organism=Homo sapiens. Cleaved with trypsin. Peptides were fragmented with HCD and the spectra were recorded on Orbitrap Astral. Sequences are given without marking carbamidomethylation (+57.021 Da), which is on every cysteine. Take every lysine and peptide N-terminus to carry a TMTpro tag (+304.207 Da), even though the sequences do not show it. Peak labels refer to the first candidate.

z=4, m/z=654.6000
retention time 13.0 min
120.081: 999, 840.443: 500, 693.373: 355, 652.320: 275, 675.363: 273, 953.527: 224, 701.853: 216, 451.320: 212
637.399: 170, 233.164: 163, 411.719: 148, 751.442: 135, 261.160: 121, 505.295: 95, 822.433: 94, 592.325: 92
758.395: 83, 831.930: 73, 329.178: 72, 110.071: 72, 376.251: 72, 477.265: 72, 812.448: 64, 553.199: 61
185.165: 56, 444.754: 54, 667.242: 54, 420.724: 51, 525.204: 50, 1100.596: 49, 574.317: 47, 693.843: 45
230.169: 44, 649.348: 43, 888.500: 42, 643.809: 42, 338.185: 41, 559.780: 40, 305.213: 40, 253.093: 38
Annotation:
451.320 → y1 +K
637.399 → y2 +W
751.442 → y3 +N
888.500 → y4 +H
444.754 → y4^2
559.780 → y6^2 +DD
652.320 → y8^2 +GQ
701.853 → y9^2 +V
758.395 → y10^2 +L
831.930 → y11^2 +F
675.363 → y14^3 +TFL
376.251 → b1 +A
505.295 → b2 +E
592.325 → b3 +S
693.373 → b4 +T
840.443 → b5 +F
953.527 → b6 +L
1100.596 → b7 +F
643.809 → y8-17^2
574.317 → b3-18
822.433 → b5-18
812.448 → a5
233.164 → int FL-28
253.093 → int DH
261.160 → int FL
110.071 → imm. H
120.081 → imm. F
305.213 → whole tag
Sequence: AESTFLFLVGQDDHNWK
Posterior probability: 99%
Monoisotopic mass: 2614.3677 Da
Intensity explained: 86%
Backbone bonds with an ion: 14 of 16
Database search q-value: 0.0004
Measured neutral mass: 2614.371 Da